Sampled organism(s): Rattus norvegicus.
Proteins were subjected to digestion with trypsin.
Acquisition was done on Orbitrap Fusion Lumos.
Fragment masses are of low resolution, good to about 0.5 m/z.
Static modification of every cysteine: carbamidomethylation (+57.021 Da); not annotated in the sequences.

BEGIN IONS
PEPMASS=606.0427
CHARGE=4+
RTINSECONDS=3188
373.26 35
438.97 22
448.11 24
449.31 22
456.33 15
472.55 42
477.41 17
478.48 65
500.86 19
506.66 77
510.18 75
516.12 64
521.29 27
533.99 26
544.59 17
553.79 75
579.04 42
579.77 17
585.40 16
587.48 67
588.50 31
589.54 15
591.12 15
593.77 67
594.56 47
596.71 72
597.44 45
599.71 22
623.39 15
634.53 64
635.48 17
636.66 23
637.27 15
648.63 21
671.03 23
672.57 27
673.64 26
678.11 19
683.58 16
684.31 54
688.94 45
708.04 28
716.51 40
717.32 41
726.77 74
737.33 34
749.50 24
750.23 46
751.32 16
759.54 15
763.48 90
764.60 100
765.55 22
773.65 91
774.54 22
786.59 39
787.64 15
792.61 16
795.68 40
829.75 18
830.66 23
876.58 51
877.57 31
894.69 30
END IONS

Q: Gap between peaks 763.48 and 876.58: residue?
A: The two peaks differ by 113.10; this matches leucine or isoleucine (L/I), residue mass 113.08.

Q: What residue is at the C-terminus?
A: K, lysine.

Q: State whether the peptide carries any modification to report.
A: No modifications to list.

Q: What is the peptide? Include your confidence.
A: RTDMPYHFHCSLLELNYPK (very strong)

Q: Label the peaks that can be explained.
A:
373.26 b3
438.97 y7(2+)
521.29 y4
634.53 y5
635.48 y5+i
763.48 y6
764.60 b6 or b12-H2O(2+)
773.65 b12(2+)
829.75 y13(2+)
876.58 y7
877.57 y7+i
894.69 b14(2+)